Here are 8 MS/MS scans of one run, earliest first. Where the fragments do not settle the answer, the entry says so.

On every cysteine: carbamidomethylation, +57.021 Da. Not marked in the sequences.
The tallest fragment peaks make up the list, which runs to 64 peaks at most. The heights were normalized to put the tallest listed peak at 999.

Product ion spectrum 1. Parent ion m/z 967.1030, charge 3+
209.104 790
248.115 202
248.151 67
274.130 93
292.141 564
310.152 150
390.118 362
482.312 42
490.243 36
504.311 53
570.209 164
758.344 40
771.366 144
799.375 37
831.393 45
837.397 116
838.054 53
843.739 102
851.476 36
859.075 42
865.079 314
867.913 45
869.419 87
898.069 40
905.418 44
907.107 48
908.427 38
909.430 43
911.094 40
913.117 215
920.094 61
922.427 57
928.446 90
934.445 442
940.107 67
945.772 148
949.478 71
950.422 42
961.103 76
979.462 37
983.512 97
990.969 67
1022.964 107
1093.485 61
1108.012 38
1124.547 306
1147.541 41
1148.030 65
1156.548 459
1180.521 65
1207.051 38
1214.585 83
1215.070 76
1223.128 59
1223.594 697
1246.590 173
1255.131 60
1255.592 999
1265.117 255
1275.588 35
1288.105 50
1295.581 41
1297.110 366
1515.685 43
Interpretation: AHTPT[+79.9663]PGIYM[+15.9949]GR[+6.0201]PTHSGGGGGGGGGGGGGGGGR[+6.0201]
Confidence: about even, 45%
Not ruled out: AHT[+79.9663]PTPGIYM[+15.9949]GR[+6.0201]PTHSGGGGGGGGGGGGGGGGR[+6.0201] - about even, 45%
The fragments leave the site open.
Species: Homo sapiens | Precursor neutral mass: 2898.287 Da
Ion assignments for the leading candidate: 922.427 = y14; 1093.485 = y17; 1180.521 = y18; 1515.685 = y21; 758.344 = y21^2; 867.913 = y23^2; 1022.964 = y25^2; 1108.012 = y27^2; 1156.548 = y28^2; 1295.581 = y30^2; 209.104 = b2; 310.152 = b3; 990.969 = y25-CH4SO^2; 1124.547 = y28-CH4SO^2; 1147.541 = y28-H2O^2; 1148.030 = y28-NH3^2; 1246.590 = y30-H3PO4^2; 1297.110 = y31-H3PO4^2; 292.141 = b3-H2O; 490.243 = b5-H3PO4; 570.209 = b5-H2O; 934.445 = prec-H3PO4^3; 945.772 = prec-CH4SO^3; 961.103 = prec-H2O^3

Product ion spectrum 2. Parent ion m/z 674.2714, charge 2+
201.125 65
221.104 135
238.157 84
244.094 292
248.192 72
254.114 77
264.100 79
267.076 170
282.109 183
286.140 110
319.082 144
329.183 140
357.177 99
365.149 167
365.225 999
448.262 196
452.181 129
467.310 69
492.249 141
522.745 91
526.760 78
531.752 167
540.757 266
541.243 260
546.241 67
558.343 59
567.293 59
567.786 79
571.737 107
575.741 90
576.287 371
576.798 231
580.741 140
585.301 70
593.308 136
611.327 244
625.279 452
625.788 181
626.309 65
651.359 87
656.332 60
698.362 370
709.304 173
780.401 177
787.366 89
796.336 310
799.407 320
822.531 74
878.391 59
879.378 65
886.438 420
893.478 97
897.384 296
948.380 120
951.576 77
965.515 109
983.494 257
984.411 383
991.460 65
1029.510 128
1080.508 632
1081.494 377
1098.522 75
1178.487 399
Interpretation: VS[+79.9663]PSTSYT[+79.9663]PSR[+6.0201]
Confidence: almost certain, 98%
Not ruled out: none
Modifications: phosphorylation on S2, phosphorylation on T8 and a heavy SILAC label on R11 | Matched intensity: 45% | Cleavages seen: 7 of 10 | Species: Homo sapiens | Precursor neutral mass: 1346.528 Da | Stretches of unproven order: V1-S2, P9-R11
Ion assignments: 365.225 = y3; 546.241 = y4; 709.304 = y5; 796.336 = y6; 897.384 = y7; 984.411 = y8; 541.243 = y9^2; 267.076 = b2; 448.262 = y4-H3PO4; 611.327 = y5-H3PO4; 698.362 = y6-H3PO4; 799.407 = y7-H3PO4; 879.378 = y7-H2O; 886.438 = y8-H3PO4; 983.494 = y9-H3PO4; 492.249 = y9-H3PO4^2; 575.741 = y10-H3PO4^2; 625.279 = prec-H3PO4^2; 286.140 = internal PST

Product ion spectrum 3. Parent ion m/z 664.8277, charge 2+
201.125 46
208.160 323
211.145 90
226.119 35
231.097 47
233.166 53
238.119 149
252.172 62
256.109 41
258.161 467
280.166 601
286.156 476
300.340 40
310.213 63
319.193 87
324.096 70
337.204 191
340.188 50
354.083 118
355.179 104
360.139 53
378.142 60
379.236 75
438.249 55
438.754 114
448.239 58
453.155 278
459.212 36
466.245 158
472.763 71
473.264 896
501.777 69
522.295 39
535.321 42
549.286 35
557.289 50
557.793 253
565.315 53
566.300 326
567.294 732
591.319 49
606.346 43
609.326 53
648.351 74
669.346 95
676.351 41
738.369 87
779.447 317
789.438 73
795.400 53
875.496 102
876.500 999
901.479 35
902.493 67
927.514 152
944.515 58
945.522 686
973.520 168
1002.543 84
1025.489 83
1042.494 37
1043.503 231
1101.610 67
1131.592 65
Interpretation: VWS[+79.9663]PLVTEEGK[+4.0251]
Confidence: almost certain, 99%
Not ruled out: none
Modifications: phosphorylation on S3 and a SILAC label on K11 | Matched intensity: 72% | Cleavages seen: 7 of 10 | Species: Homo sapiens | Precursor neutral mass: 1327.641 Da | Stretches of unproven order: V1-W2, L5-V6, G10-K11
Ion assignments: 208.160 = y2; 337.204 = y3; 466.245 = y4; 567.294 = y5; 779.447 = y7; 876.500 = y8; 438.754 = y8^2; 1043.503 = y9; 286.156 = b2; 453.155 = b3; 319.193 = y3-H2O; 448.239 = y4-H2O; 549.286 = y5-H2O; 648.351 = y6-H2O; 945.522 = y9-H3PO4; 1025.489 = y9-H2O; 473.264 = y9-H3PO4^2; 1131.592 = y10-H3PO4; 566.300 = y10-H3PO4^2; 355.179 = b3-H3PO4; 565.315 = b5-H3PO4; 258.161 = a2; 201.125 = internal VT; 211.145 = internal PL; 231.097 = internal TE; 310.213 = internal PLV; 354.083 = internal WS[+79.9663]; 360.139 = internal TEE; 378.142 = internal S[+79.9663]PL; 459.212 = internal VTEE; 669.346 = internal PLVTEE

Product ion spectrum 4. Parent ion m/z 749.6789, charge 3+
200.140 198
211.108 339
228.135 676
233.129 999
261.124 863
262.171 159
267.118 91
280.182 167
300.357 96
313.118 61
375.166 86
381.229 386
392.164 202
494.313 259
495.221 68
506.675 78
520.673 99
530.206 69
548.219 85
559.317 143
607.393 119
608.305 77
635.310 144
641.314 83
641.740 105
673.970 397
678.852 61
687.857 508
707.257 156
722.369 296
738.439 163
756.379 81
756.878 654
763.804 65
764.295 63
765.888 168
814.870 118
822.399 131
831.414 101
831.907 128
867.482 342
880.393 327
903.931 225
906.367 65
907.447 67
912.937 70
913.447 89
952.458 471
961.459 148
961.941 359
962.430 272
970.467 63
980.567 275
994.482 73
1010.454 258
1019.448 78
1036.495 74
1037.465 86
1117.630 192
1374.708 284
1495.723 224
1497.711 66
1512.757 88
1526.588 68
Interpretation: INPYMSS[+79.9663]PCHIEMILTEK[+4.0251]
Confidence: almost certain, 98%
Not ruled out: none
Modifications: phosphorylation on S7 and a SILAC label on K18 | Matched intensity: 64% | Cleavages seen: 12 of 17 | Species: Homo sapiens | Precursor neutral mass: 2246.015 Da | Stretches of unproven order: I1-N2, P3-Y4, S6-S7, P8-C9, E17-K18
Ion assignments: 280.182 = y2; 381.229 = y3; 494.313 = y4; 607.393 = y5; 738.439 = y6; 867.482 = y7; 980.567 = y8; 1117.630 = y9; 559.317 = y9^2; 1374.708 = y11; 687.857 = y11^2; 814.870 = y13^2; 880.393 = y14^2; 1010.454 = y16^2; 673.970 = y16^3; 228.135 = b2; 262.171 = y2-H2O; 678.852 = y11-H2O^2; 722.369 = y12-H3PO4^2; 765.888 = y13-H3PO4^2; 912.937 = y15-H3PO4^2; 961.459 = y16-H3PO4^2; 211.108 = b2-NH3; 200.140 = a2; 233.129 = internal PY-CO; 261.124 = internal PY; 375.166 = internal NPY; 392.164 = internal PYM; 913.447 = y15-H3PO4^2 13C

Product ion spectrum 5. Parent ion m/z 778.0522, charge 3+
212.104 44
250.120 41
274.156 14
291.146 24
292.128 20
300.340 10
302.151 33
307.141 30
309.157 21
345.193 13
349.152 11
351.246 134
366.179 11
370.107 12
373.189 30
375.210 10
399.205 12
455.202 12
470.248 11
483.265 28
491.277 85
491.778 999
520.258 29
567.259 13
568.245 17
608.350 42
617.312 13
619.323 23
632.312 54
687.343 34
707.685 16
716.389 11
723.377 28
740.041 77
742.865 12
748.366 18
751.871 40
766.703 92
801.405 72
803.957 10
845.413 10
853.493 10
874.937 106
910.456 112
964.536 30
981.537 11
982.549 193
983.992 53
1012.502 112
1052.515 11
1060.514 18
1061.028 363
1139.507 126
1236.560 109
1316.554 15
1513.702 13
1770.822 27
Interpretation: NPPGFAFVEFEDPR[+6.0201]DAADAVR[+6.0201]
Confidence: almost certain, 99%
Not ruled out: none
Modifications: a heavy SILAC label on R14 and a heavy SILAC label on R21 | Matched intensity: 80% | Cleavages seen: 13 of 20 | Species: Homo sapiens | Precursor neutral mass: 2331.135 Da | Stretches of unproven order: F10-D12, P13-R14, A16-D18, A19-R21
Ion assignments: 351.246 = y3; 608.350 = y6; 723.377 = y7; 982.549 = y9; 491.778 = y9^2; 687.343 = y12^2; 751.871 = y13^2; 801.405 = y14^2; 874.937 = y15^2; 910.456 = y16^2; 983.992 = y17^2; 1012.502 = y18^2; 1061.028 = y19^2; 707.685 = y19^3; 740.041 = y20^3; 212.104 = b2; 309.157 = b3; 366.179 = b4; 964.536 = y9-H2O; 483.265 = y9-NH3^2; 742.865 = y13-H2O^2; 1052.515 = y19-NH3^2; 291.146 = b3-H2O; 292.128 = b3-NH3; 349.152 = b4-NH3; 567.259 = b6-NH3; 302.151 = internal PGF; 373.189 = internal PGFA; 375.210 = internal DPR[+6.0201]; 399.205 = internal PPGF; 520.258 = internal PGFAF; 617.312 = internal PPGFAF; 619.323 = internal PGFAFV; 632.312 = internal PR[+6.0201]DAAD

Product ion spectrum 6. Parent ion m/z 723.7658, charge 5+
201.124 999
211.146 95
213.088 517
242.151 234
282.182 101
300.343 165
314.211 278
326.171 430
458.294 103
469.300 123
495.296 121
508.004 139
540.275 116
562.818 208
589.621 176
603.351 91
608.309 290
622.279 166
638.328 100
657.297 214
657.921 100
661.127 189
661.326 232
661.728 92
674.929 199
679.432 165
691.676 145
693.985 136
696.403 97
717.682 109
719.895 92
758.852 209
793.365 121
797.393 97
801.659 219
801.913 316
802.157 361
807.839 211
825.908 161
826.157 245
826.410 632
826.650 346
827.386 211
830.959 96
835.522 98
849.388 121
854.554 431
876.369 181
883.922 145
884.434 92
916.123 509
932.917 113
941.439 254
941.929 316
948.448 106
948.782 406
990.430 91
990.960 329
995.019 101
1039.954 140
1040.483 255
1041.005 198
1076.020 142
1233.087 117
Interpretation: SLIPDIK[+4.0251]PLAGQEAVVDLHADDSR[+6.0201]IS[+79.9663]EDETER[+6.0201]
Confidence: more likely than not, 65%
Not ruled out: SLIPDIK[+4.0251]PLAGQEAVVDLHADDS[+79.9663]R[+6.0201]ISEDETER[+6.0201] - less likely, 20%
The fragments leave the site open.
Species: Homo sapiens | Precursor neutral mass: 3613.793 Da
Ion assignments for the leading candidate: 540.275 = y4; 657.297 = y10^2; 807.839 = y13^2; 876.369 = y14^2; 932.917 = y15^2; 622.279 = y15^3; 990.430 = y16^2; 1039.954 = y17^2; 793.365 = y20^3; 948.782 = y25^3; 661.127 = y29^5; 201.124 = b2; 314.211 = b3; 608.309 = y10-H3PO4^2; 758.852 = y13-H3PO4^2; 827.386 = y14-H3PO4^2; 883.922 = y15-H3PO4^2; 941.439 = y16-H3PO4^2; 990.960 = y17-H3PO4^2; 1076.020 = y19-H3PO4^2; 1233.087 = y22-H3PO4^2; 242.151 = internal LAG; 282.182 = internal PLA; 326.171 = internal IPD; 458.294 = internal PDIK[+4.0251]; 661.326 = y29^5 13C

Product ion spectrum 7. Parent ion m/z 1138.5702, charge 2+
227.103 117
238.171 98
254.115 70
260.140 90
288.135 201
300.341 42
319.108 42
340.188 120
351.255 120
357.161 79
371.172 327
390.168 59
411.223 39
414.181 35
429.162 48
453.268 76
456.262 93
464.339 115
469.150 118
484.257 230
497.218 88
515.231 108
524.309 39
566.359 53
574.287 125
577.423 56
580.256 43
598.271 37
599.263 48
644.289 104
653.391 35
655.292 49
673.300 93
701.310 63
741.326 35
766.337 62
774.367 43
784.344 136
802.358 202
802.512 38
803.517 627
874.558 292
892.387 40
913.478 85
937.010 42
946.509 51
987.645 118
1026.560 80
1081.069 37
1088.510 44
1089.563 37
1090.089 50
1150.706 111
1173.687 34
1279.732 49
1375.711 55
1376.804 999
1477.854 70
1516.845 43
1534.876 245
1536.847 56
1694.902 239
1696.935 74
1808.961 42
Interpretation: TWT[+79.9663]LCGTPEYLAPEIILSK[+4.0251]
Confidence: highly likely, 95%
Not ruled out: none
Modifications: phosphorylation on T3 and a SILAC label on K19 | Matched intensity: 72% | Cleavages seen: 15 of 18 | Precursor neutral mass: 2275.126 Da | Stretches of unproven order: T1-W2, P13-E14, S18-K19
Ion assignments: 238.171 = y2; 351.255 = y3; 464.339 = y4; 577.423 = y5; 803.517 = y7; 874.558 = y8; 987.645 = y9; 1150.706 = y10; 1279.732 = y11; 1376.804 = y12; 1477.854 = y13; 1534.876 = y14; 1694.902 = y15; 288.135 = b2; 469.150 = b3; 1516.845 = y14-H2O; 371.172 = b3-H3PO4; 484.257 = b4-H3PO4; 644.289 = b5-H3PO4; 701.310 = b6-H3PO4; 802.358 = b7-H3PO4; 260.140 = a2; 227.103 = internal PE; 319.108 = internal CGT; 340.188 = internal PEI; 390.168 = internal PEY; 411.223 = internal LAPE; 566.359 = internal PEIIL; 574.287 = internal PEYLA; 653.391 = internal PEIILS

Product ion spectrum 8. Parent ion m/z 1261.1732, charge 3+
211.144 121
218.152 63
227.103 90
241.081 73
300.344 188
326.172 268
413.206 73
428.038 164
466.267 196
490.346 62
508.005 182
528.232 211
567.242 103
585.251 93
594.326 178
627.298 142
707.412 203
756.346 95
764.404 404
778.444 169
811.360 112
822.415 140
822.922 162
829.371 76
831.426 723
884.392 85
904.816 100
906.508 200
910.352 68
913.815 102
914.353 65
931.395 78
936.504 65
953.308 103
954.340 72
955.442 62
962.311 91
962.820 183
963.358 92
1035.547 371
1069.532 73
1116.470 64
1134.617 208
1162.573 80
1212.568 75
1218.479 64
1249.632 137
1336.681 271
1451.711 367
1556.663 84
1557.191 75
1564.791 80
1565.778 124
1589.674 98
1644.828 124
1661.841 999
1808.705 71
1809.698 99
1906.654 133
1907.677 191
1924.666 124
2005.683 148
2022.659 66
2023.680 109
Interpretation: EEKES[+79.9663]PFS[+79.9663]S[+79.9663]EEEEEDVPLDSDVEQALQTFAK
Confidence: highly likely, 85%
Not ruled out: none
Modifications: phosphorylation on S5, phosphorylation on S8 and phosphorylation on S9 | Matched intensity: 59% | Cleavages seen: 12 of 30 | Species: Homo sapiens | Precursor neutral mass: 3780.498 Da | Stretches of unproven order: E1-V16, S20-D21, T28-F29, A30-K31
Ion assignments: 218.152 = y2; 466.267 = y4; 594.326 = y5; 707.412 = y6; 778.444 = y7; 906.508 = y8; 1035.547 = y9; 1134.617 = y10; 1336.681 = y12; 1451.711 = y13; 1564.791 = y14; 1661.841 = y15; 831.426 = y15^2; 1644.828 = y15-NH3; 822.415 = y15-H2O^2; 241.081 = b2-H2O; 585.251 = b5-H3PO4; 829.371 = b7-H3PO4; 962.311 = b15-H3PO4^2; 1809.698 = b30-NH3^2; 211.144 = internal PL; 326.172 = internal PLD; 413.206 = internal PLDS; 528.232 = internal PLDSD; 627.298 = internal PLDSDV; 822.922 = y15-H2O^2 13C; 962.820 = b15-H3PO4^2 13C

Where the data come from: Biological source: Homo sapiens. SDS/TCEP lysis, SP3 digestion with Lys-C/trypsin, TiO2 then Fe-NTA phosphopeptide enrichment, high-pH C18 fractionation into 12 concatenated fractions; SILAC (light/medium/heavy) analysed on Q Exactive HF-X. Conditions of this sample: strain: Jurkat (CD22BBz CAR clone) co-incubated with NALM6; material: cells; time: 15 min co-incubation; extract: phosphopeptides (TiO2 and Fe-NTA enrichment); fraction: high pH fraction 11. The protease here was trypsin. Instrument = Q Exactive HF-X; fragmentation = HCD.